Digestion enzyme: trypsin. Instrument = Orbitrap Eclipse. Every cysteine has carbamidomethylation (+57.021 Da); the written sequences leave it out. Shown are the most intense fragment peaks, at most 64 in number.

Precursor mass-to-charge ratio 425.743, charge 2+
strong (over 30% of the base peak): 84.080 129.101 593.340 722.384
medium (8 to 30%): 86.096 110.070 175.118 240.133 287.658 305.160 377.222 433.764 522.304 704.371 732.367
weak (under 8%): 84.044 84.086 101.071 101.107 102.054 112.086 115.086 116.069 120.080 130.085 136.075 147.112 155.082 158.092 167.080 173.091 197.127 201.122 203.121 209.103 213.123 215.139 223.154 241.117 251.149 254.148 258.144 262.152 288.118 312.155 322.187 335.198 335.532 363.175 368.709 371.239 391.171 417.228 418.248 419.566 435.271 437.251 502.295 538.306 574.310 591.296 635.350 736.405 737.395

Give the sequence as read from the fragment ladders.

Precursor neutral mass is 849.471 Da (m/z 425.743, charge state 2+).

y ladder, starting at 19.018 for water plus a proton, read from the C-terminus:
y1 175.118: +156.100 = R
y2 322.187: +147.069 = F
y3 435.271: +113.084 = L/I
y4 522.304: +87.033 = S
y5 593.340: +71.036 = A
y6 722.384: +129.044 = E
Mass difference, last y ion to MH+: 128.09 = K

The spectrum is assigned to KEASLFR, calculated mass 849.471 Da. These steps cannot tell L from I.

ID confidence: 0.99
Matched peaks:
84.04  immonium E-18
84.08  immonium K-17
86.10  immonium L/I
101.11  a1
102.05  immonium E
112.09  immonium R-17
120.08  immonium F
158.09  y1-17
175.12  y1
201.12  SL internal
240.13  b2-18
241.12  b2-17
258.14  b2
288.12  EAS internal
305.16  y2-17
312.16  b3-17
322.19  y2
417.23  p-17(2+)
418.25  y3-17
435.27  y3
522.30  y4
593.34  y5
704.37  y6-18
722.38  y6